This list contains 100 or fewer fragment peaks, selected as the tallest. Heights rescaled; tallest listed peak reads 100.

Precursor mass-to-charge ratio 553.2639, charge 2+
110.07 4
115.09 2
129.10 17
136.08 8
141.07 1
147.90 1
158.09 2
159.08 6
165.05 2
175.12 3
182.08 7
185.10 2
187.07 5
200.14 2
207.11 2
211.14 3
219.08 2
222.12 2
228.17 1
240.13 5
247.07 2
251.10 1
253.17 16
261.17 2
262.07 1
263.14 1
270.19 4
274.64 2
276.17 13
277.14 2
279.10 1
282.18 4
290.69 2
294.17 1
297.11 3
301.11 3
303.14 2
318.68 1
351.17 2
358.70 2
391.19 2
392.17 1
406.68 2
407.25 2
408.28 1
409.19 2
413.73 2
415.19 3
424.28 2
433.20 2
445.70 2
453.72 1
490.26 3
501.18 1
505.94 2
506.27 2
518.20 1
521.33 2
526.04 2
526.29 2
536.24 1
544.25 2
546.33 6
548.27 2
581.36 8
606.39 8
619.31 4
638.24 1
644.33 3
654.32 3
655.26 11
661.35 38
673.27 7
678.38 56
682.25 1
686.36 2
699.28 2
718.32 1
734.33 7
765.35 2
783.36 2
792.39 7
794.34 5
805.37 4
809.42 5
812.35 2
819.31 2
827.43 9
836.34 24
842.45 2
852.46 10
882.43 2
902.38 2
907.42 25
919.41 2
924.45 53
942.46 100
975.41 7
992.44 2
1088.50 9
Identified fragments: 678.38 (b5), 924.45 (b7), 661.35 (b5-NH3), 907.42 (b7-NH3), 836.34 (y6), 253.17 (b2-NH3), 136.08 (Imm-Y), 182.08 (y1), 792.39 (b6-NH3), 975.41 (y7-NH3), 546.33 (b4-NH3), 809.42 (b6), 282.18 (b4^2), 270.19 (b2), 110.07 (Imm-H), 297.11 (y2), 247.07 (internal DM), 219.08 (internal DM-CO), 699.28 (y5), 407.25 (b3), 544.25 (parent-H2O^2), 409.19 (internal HRD), 992.44 (y7), 819.31 (y6-NH3), 518.20 (internal RDMD), 682.25 (y5-NH3), 294.17 (internal RH), 453.72 (b7-H2O^2), 279.10 (y2-H2O)
Possible sequences:
- IRHRDMDY, secure
Modifications: none; Molecular formula: C46H72N16O14S; Theoretical neutral mass: 1104.5135 Da; Precursor mass error: -0.2 ppm; Share of listed intensity explained: 47%; From protein: Vitellogenin-6 (vit-6, P18948)

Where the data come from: The sample was prepared from Caenorhabditis elegans. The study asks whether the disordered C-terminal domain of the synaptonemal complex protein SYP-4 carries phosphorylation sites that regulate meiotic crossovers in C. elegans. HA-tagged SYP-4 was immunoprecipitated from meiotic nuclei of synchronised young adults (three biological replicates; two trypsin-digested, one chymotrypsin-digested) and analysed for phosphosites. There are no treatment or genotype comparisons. Recorded for this sample: strain: syp-4::ha(ie29); gfp::cosa-1(meIs8); genotype: HA-tagged SYP-4, GFP-tagged COSA-1; material: meiotic nuclei from germline; time: young adult (48 hours after L1); medium: peptone-enriched nematode growth medium with E. coli OP50; treatment: bait: anti-HA antibody (SYP-4::HA); extract: anti-HA immunoprecipitation, in-gel digestion. Enzymatic digestion was performed using chymotrypsin.